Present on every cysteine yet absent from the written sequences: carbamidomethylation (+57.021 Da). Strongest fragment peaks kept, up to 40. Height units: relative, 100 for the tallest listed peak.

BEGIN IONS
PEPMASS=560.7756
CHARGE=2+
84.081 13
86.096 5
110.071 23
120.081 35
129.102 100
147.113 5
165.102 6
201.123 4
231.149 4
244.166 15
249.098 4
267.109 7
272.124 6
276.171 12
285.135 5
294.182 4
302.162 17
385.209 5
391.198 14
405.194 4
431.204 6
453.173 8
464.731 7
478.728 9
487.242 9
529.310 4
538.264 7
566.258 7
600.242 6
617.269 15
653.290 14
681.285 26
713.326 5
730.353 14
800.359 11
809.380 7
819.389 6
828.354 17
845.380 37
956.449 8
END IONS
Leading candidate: no peptide assigned

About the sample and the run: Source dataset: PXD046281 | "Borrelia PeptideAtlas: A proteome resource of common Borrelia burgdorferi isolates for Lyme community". Organism of origin: Borreliella burgdorferi. Conditions of this sample: run type: fraction series; strain: B31-5A4; extract: total proteome, high pH reversed-phase fractionation; fraction: fraction 11.